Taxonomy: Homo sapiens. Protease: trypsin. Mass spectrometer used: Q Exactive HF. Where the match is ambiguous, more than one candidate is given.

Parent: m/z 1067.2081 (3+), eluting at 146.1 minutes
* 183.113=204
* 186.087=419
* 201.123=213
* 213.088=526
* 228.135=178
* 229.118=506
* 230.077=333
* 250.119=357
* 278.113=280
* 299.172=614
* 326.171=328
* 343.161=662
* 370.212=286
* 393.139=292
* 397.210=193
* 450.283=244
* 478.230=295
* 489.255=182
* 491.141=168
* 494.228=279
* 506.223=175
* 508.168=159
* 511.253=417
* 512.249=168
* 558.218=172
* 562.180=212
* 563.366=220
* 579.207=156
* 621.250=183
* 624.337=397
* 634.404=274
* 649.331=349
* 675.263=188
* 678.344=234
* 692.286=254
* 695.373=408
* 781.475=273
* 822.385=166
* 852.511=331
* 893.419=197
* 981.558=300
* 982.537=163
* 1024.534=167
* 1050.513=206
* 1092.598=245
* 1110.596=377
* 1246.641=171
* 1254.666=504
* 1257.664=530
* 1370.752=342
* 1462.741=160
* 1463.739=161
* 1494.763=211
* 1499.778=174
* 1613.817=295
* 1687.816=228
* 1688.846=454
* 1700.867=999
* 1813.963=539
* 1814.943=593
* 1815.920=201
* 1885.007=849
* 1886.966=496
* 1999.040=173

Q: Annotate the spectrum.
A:
186.087 → internal AN
201.123 → a2
213.088 → internal PD
228.135 → internal NI
229.118 → b2
230.077 → internal DN
250.119 → internal NY-28
278.113 → internal NY
299.172 → internal IAN
326.171 → internal PDI
343.161 → b3
370.212 → internal ANIA
393.139 → internal DNY
397.210 → internal APDI
450.283 → y3
478.230 → a4
506.223 → b4
508.168 → internal DNYD
511.253 → internal PDIAN
563.366 → y4
621.250 → b5
624.337 → internal PDIANI
634.404 → y5
675.263 → b6-17
692.286 → b6
781.475 → y6
852.511 → y7
981.558 → y8
1092.598 → y9-18
1110.596 → y9
1254.666 → y22(2+)
1257.664 → y10
1370.752 → y11
1499.778 → y12
1613.817 → y13
1700.867 → y14
1813.963 → y15
1885.007 → y16

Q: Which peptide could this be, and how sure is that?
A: LDNYDAPDIANIAISNELFEEAFAIFRK
Conf.: 99%
Not ruled out: none in contention